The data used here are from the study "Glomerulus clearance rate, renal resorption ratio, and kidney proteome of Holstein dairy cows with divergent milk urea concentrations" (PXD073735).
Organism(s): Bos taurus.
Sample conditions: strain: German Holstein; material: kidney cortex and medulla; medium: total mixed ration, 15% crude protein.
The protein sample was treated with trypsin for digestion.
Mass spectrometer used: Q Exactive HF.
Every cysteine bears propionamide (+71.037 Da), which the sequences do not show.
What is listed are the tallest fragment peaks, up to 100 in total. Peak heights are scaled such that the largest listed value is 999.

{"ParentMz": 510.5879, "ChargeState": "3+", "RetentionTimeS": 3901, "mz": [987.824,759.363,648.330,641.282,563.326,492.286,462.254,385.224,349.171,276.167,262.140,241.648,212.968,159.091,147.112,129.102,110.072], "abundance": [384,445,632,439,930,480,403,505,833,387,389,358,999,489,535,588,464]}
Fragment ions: {"129.102": "y1-H2O", "147.112": "y1", "159.091": "W immonium", "262.140": "y2", "349.171": "y3", "462.254": "y4", "641.282": "b6", "648.330": "y5", "759.363": "y6-NH3"}
Possible identities:
  VEGPEEIQWLSDK [high]
Formula: C68H104N16O24; Calculated monoisotopic mass: 1528.7409 Da; Precursor mass error: +0.6 ppm; Matched intensity: 51%; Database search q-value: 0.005